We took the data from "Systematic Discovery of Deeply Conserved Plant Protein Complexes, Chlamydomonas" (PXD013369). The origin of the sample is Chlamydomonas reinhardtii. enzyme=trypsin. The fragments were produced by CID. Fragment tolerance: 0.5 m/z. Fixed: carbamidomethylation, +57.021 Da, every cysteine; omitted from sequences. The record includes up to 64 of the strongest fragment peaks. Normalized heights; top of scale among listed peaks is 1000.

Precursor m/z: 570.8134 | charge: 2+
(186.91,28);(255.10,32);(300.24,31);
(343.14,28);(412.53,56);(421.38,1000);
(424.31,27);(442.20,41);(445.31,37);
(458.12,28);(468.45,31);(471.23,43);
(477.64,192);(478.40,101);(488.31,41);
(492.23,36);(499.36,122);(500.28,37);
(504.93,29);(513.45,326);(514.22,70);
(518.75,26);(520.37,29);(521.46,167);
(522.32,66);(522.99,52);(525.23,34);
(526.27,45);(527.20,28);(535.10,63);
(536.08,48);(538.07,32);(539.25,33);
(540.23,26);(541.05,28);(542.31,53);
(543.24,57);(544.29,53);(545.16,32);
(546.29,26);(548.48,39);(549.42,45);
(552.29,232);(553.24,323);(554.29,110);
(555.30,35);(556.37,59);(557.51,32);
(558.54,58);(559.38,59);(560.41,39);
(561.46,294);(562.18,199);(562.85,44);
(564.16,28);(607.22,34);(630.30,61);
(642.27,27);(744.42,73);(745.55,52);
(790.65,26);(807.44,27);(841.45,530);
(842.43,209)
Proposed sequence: DALPNMPVKR, 0.99
Molecular formula: C49H85N15O14S
Share of listed intensity explained: 49%
Cleavages seen: 6 of 9
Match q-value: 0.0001
From protein: Large ribosomal subunit protein uL14c (rpl14, P11094)
Taxon: Chlamydomonas reinhardtii
Measured neutral mass: 1139.612 Da
Peak annotations: 300.24: b3 | 421.38: y7^2 | 477.64: y8^2 | 499.36: y4 | 500.28: y4 isotope | 513.45: y9^2 | 561.46: precursor-H2O^2 | 630.30: y5 | 642.27: b6 | 744.42: y6 | 841.45: y7 | 842.43: y7 isotope